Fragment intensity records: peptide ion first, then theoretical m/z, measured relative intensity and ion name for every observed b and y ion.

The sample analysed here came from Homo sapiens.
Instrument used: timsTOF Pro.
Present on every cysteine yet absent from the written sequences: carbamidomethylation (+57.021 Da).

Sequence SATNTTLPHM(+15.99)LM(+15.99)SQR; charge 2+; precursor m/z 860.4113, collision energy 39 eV
475.2147 / 100 (b5)
1031.4761 / 77 (y8)
923.4581 / 73 (b9)
1144.5602 / 68 (y9)
797.3644 / 63 (y6)
374.1670 / 53 (b4)
689.3464 / 46 (b7)
1070.4935 / 39 (b10)
1183.5776 / 26 (b11)
650.3290 / 23 (y5)
1346.6555 / 23 (y11)
1245.6078 / 21 (y10)
390.2096 / 18 (y3)
576.2624 / 10 (b6)
537.2449 / 9 (y4)

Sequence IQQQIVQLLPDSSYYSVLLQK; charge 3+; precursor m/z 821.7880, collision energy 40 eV
700.3588 / 100 (y12++)
498.2671 / 91 (b4)
838.4781 / 86 (b7)
242.1499 / 74 (b2)
951.5622 / 52 (b8)
611.3511 / 45 (b5)
813.4429 / 42 (y14++)
425.7553 / 40 (y7++)
501.3395 / 38 (y4)
710.4196 / 36 (b6)
388.2554 / 31 (y3)
687.4399 / 31 (y6)
1399.7103 / 26 (y12)
850.5033 / 24 (y7)
1111.6071 / 24 (y19++)
370.2085 / 23 (b3)
594.3190 / 22 (y10++)
983.5484 / 21 (y17++)
1064.6462 / 20 (b9)
1100.5986 / 19 (y9)
275.1714 / 19 (y2)
600.4079 / 19 (y5)
1013.5666 / 14 (y8)
1302.6576 / 11 (y11)
1187.6306 / 9 (y10)
877.4722 / 8 (y15++)

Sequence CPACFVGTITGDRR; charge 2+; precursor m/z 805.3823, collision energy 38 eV
329.1278 / 100 (b3)
331.2201 / 69 (y2)
1279.5446 / 65 (b12)
258.0907 / 50 (b2)
489.1584 / 46 (b4)
717.4002 / 41 (y6)
875.4694 / 38 (y8)
636.2269 / 35 (b5)
893.3644 / 35 (b8)
792.3168 / 29 (b7)
1107.4962 / 27 (b10)
1006.4485 / 26 (b9)
735.2953 / 20 (b6)
818.4479 / 11 (y7)
1121.6062 / 9 (y10)

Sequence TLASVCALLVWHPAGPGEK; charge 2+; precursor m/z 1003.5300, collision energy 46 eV
655.3409 / 100 (y7)
792.3999 / 50 (y8)
487.2511 / 39 (y5)
1077.5476 / 30 (y10)
978.4792 / 27 (y9)
430.2296 / 14 (y4)
1190.6317 / 14 (y11)
632.3073 / 13 (b6)
215.1390 / 13 (b2)
373.2082 / 12 (b4)
929.5125 / 12 (b9)
1028.5809 / 12 (b10)
816.4284 / 11 (b8)
286.1761 / 10 (b3)
703.3444 / 9 (b7)
558.2882 / 9 (y6)
333.1768 / 7 (y3)
1534.7834 / 6 (y14)
472.2766 / 6 (b5)
1576.8304 / 5 (b15)
1374.7528 / 5 (y13)
276.1554 / 4 (y2)
1351.7191 / 4 (b12)
1303.7157 / 3 (y12)
1519.8090 / 1 (b14)
1214.6602 / 1 (b11)

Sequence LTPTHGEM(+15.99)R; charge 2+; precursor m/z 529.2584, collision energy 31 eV
508.2184 / 100 (y4)
746.3250 / 47 (y6)
322.1544 / 45 (y2)
843.3777 / 34 (y7)
645.2773 / 32 (y5)

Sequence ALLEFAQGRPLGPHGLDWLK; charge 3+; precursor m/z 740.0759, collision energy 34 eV
961.0076 / 100 (y17++)
896.4863 / 88 (y16++)
723.4042 / 78 (y13++)
446.2762 / 69 (y3)
1017.5496 / 58 (y18++)
731.4086 / 49 (y6)
298.2125 / 49 (b3)
427.2551 / 43 (b4)
1036.5575 / 42 (b19++)
616.8430 / 42 (y11++)
511.7745 / 39 (y9++)
787.4335 / 36 (y14++)
822.9521 / 34 (y15++)
744.4095 / 28 (b14++)
574.3235 / 27 (b5)
674.3872 / 26 (y5)
1074.0917 / 26 (y19++)
598.8430 / 23 (b11++)
1253.7001 / 23 (b12)
980.0154 / 22 (b18++)
1232.6786 / 22 (y11)
986.5418 / 18 (b9)
868.4676 / 17 (y7)
1022.5418 / 16 (y9)
561.3031 / 15 (y4)
645.3607 / 13 (b6)
568.3166 / 12 (y10++)
773.4192 / 11 (b7)
886.9758 / 6 (b17++)
965.5203 / 5 (y8)

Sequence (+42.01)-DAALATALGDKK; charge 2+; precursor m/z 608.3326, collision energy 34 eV
803.4622 / 100 (y8)
300.1190 / 96 (b3)
987.5833 / 85 (y10)
732.4250 / 82 (y7)
560.3402 / 81 (y5)
413.2031 / 72 (b4)
916.5462 / 70 (y9)
229.0819 / 46 (b2)
447.2562 / 46 (y4)
275.2078 / 41 (y2)
484.2402 / 38 (b5)
656.3250 / 35 (b7)
631.3774 / 34 (y6)
769.4091 / 33 (b8)
390.2347 / 29 (y3)
585.2878 / 19 (b6)

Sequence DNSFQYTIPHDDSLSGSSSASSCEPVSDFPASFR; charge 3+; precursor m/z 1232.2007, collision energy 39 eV
1552.1829 / 100 (y29++)
626.3038 / 85 (y11++)
1122.5579 / 83 (y10)
969.4312 / 76 (b8)
1098.9695 / 74 (b21++)
577.3093 / 67 (y5)
1287.0221 / 62 (b24++)
724.3777 / 61 (y6)
755.2995 / 61 (b6)
409.2194 / 56 (y3)
1251.6005 / 51 (y11)
1420.1274 / 48 (y27++)
976.4189 / 44 (b18++)
592.2361 / 43 (b5)
1363.5853 / 41 (y26++)
926.4366 / 26 (y8)
1222.5007 / 26 (b23++)
856.3472 / 22 (b7)

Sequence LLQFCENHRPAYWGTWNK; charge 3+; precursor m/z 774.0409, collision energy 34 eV
1047.4736 / 100 (y16++)
983.4443 / 45 (y15++)
1104.0156 / 42 (y17++)
909.9101 / 40 (y14++)
937.4438 / 39 (b15++)
829.8948 / 38 (y13++)
599.7929 / 37 (b9++)
261.1557 / 35 (y2)
1030.4834 / 34 (b16++)
639.8226 / 30 (y10++)
561.7720 / 28 (y9++)
648.3193 / 28 (b10++)
355.2340 / 27 (b3)
708.3520 / 24 (y11++)
791.3835 / 23 (y6)
858.4092 / 23 (b13++)
791.3756 / 21 (b6)
765.3735 / 21 (y12++)
502.3024 / 20 (b4)
683.8379 / 20 (b11++)
605.3042 / 18 (y5)
447.2350 / 17 (y3)
765.3695 / 17 (b12++)
1042.4774 / 16 (b8)
886.9199 / 14 (b14++)
1087.5049 / 12 (b17++)
548.2827 / 11 (y4)
1529.7396 / 10 (y12)
905.4186 / 9 (b7)
1122.5367 / 9 (y9)
954.4468 / 4 (y7)

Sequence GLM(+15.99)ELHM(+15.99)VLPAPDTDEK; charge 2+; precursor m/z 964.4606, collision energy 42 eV
985.4836 / 100 (y9)
704.3098 / 94 (y6)
872.3996 / 85 (y8)
492.2300 / 75 (y4)
844.3692 / 62 (b7)
560.2748 / 50 (b5)
697.3338 / 34 (b6)
1056.5216 / 18 (b9)

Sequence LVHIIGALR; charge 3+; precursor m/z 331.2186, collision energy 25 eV
416.2616 / 100 (y4)
350.2187 / 64 (b3)
642.4297 / 50 (y6)
529.3456 / 39 (y5)
390.2480 / 29 (y7++)
288.2030 / 20 (y2)
463.3027 / 17 (b4)
359.2401 / 15 (y3)
779.4886 / 15 (y7)

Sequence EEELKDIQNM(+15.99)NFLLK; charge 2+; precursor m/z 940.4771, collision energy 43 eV
388.1350 / 100 (b3)
260.1969 / 92 (y2)
259.0925 / 84 (b2)
629.3141 / 66 (b5)
1136.6133 / 58 (y9)
373.2809 / 53 (y3)
857.4251 / 51 (b7)
781.4277 / 40 (y6)
744.3410 / 36 (b6)
895.4706 / 35 (y7)
1251.6401 / 27 (y10)
1099.5266 / 26 (b9)
1360.6050 / 26 (b11)
634.3923 / 23 (y5)
501.2191 / 15 (b4)
1023.5292 / 12 (y8)